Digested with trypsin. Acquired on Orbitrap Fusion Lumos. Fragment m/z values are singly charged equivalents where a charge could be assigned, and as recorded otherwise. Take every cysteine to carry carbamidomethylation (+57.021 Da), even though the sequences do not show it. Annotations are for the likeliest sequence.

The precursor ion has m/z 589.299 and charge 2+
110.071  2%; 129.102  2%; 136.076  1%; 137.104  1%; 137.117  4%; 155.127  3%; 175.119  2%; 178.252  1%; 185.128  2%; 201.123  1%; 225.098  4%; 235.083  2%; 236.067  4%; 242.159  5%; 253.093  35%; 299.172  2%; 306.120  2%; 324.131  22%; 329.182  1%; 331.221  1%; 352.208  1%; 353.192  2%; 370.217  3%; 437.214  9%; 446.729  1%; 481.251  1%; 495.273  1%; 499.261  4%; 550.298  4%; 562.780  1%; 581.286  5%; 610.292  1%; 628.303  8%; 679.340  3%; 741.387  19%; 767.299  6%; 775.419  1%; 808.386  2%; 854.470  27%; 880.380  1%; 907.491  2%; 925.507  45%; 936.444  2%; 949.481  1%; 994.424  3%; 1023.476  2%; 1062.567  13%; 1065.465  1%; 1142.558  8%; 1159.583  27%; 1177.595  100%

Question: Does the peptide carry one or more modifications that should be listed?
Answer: Yes. Modification list: a heavy SILAC label on K10.

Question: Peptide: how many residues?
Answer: A total of 10 residues.

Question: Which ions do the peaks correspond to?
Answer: {"110.071": "immonium H", "137.117": "y1-H2O", "155.127": "y1", "185.128": "internal-AL", "225.098": "a2", "235.083": "b2-H2O", "242.159": "y2", "253.093": "b2", "306.120": "b3-H2O", "324.131": "b3", "352.208": "y3-H2O", "353.192": "y3-NH3", "370.217": "y3", "437.214": "b4", "481.251": "y4-H2O", "499.261": "y4", "550.298": "b5", "610.292": "y5-H2O", "628.303": "y5", "679.340": "b6", "741.387": "y6", "808.386": "b7", "854.470": "y7", "907.491": "y8-H2O", "925.507": "y8", "936.444": "b8", "1023.476": "b9", "1062.567": "y9", "1177.595": "prec"}

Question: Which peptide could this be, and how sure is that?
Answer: DHALLEEQSK[Label:13C(6)15N(2)] (confidence 0.99)

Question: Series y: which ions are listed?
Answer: y1, y2, y3, y4, y5, y6, y7, y8 and y9.